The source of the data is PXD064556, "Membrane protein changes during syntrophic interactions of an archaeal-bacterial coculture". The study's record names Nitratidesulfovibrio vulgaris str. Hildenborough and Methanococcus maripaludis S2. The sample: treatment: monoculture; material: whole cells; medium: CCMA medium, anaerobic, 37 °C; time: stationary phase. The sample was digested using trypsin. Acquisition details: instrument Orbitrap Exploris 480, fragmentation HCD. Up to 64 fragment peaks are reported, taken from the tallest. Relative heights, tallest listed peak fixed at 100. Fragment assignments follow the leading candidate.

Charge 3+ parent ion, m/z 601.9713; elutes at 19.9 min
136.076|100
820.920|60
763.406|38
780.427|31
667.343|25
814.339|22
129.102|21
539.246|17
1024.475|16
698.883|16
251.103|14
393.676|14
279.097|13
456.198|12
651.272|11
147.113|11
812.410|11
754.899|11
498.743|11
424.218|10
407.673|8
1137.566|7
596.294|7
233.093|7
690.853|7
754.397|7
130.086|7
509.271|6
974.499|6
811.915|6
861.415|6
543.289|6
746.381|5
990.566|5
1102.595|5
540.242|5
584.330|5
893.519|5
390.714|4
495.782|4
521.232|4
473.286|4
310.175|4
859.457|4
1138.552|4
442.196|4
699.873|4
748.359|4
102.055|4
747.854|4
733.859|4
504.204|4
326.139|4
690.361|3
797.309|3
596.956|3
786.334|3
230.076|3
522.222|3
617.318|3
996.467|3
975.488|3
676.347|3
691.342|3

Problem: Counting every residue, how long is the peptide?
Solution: Residues: 14.

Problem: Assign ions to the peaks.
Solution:
147.113,y1 +K
310.175,y2 +Y
424.218,y3 +N
539.246,y4 +D
667.343,y5 +K
780.427,y6 +L
390.714,y6^2+
893.519,y7 +I
990.566,y8 +P
495.782,y8^2+
698.883,y11^2+ +SRY
763.406,y12^2+ +E
509.271,y12^3+
820.920,y13^2+ +D
279.097,b2 +YD
651.272,b5 +ESR
326.139,b5^2+
814.339,b6 +Y
407.673,b6^2+
456.198,b7^2+ +P
1024.475,b8 +I
1137.566,b9 +L
690.853,b11^2+ +KD
129.102,y1-H2O
130.086,y1-NH3
521.232,y4-H2O
522.222,y4-NH3
690.361,y11-NH3^2+
754.397,y12-H2O^2+
754.899,y12-NH3^2+
811.915,y13-H2O^2+
812.410,y13-NH3^2+
797.309,b6-NH3
251.103,a2
596.294,precursor-NH3^3+
230.076,int DN
102.055,immonium E
136.076,immonium Y

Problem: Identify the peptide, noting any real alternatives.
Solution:
- YDESRYPILKDNYK, 99%